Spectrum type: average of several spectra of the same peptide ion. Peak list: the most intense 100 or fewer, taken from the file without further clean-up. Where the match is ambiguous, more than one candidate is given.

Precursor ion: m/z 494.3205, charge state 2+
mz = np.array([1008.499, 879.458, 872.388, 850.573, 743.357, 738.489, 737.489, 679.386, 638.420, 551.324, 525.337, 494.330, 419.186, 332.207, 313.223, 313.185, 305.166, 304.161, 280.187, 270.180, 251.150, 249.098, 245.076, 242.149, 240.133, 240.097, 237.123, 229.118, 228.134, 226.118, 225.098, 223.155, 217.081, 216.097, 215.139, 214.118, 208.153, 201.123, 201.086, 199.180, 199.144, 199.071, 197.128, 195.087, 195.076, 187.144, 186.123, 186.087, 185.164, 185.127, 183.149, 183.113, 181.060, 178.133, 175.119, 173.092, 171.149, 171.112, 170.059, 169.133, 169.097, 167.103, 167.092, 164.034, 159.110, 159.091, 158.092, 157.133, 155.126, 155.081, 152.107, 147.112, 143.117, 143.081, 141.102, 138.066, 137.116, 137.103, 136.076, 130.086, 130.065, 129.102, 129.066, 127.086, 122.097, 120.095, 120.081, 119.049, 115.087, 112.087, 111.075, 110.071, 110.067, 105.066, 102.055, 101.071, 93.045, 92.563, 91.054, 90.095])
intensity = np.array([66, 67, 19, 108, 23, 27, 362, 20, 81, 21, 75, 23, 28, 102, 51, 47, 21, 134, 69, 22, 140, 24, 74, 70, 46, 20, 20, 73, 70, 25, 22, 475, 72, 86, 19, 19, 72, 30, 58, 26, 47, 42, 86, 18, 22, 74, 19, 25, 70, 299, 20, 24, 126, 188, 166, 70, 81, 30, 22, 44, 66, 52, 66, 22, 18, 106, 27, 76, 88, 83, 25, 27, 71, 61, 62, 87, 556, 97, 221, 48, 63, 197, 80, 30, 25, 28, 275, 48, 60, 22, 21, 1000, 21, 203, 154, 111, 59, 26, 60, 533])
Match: HIVIAGVLR[Label:13C(6)15N(4)] (confidence 99%)
PTMs: a heavy SILAC label on R9
Theoretical neutral mass: 986.6265 Da
Explained intensity: 31%
Bond coverage: 5 of 8
Order not shown by the fragments: A5-L8
Peaks accounted for: 185.127 -> y_1, 525.337 -> y_5, 638.420 -> y_6, 737.489 -> y_7, 850.573 -> y_8, 251.150 -> b_2, 332.207 -> b_3-H2O, 223.155 -> a_2, 228.134 -> int(AGV), 242.149 -> int(IAG), 270.180 -> int(GVL), 110.071 -> immonium H, 111.075 -> immonium H isotope, 738.489 -> y_7 isotope

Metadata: The sample material stems from Escherichia coli. Peptides were fragmented with HCD.